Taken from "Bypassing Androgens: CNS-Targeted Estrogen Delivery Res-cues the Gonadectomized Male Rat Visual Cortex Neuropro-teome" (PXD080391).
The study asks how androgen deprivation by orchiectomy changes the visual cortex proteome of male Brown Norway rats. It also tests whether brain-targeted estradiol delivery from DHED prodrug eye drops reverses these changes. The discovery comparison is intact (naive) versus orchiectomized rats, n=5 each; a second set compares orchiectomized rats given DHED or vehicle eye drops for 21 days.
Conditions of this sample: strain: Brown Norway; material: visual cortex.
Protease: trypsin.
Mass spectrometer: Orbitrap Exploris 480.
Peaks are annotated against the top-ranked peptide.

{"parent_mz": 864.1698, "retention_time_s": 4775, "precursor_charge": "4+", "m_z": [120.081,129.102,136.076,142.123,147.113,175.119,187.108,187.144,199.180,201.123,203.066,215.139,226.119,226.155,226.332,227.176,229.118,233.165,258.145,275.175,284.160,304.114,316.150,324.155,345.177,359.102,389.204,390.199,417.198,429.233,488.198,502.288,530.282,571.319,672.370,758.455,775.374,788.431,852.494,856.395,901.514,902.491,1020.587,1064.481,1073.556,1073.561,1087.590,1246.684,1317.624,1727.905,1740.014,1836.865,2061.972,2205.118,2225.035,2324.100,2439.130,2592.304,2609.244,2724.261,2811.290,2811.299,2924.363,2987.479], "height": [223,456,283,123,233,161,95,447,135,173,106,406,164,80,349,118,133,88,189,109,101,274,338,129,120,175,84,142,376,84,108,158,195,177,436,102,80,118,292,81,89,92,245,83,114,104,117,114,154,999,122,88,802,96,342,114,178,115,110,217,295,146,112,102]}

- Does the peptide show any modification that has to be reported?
  Yes. To be listed: deamidation on N8.

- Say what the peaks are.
  120.081 imm. F | 129.102 y1-H2O | 136.076 imm. Y | 147.113 y1 | 187.144 a2 | 199.180 internal LL-CO | 201.123 internal LS | 203.066 internal SD | 215.139 b2 | 226.119 internal PQ | 227.176 internal LL | 229.118 internal DL | 258.145 y2-H2O | 284.160 b3-H2O | 304.114 internal TSD | 316.150 internal SDL | 389.204 a4 | 390.199 y3 | 417.198 b4 | 429.233 internal SDLL | 502.288 a5 | 530.282 b5 | 758.455 y6 | 775.374 y19^3 | 1073.561 y9 | 1317.624 y11 | 1836.865 y15 | 2061.972 y17 | 2225.035 y18 | 2324.100 y19 | 2439.130 y20 | 2609.244 y22 | 2724.261 y23 | 2811.299 y24 | 2924.363 y25

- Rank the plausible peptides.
  1. ITSDLLSN(+0.98)GIDVYPQKEFDEDAEDRLVNEK 95%

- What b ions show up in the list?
  b2, b4 and b5.

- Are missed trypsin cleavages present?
  Cleavage did not occur after K16 and R25; the total is 2.

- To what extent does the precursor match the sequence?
  A theoretical m/z of 864.1691 puts the error at +0.9 ppm.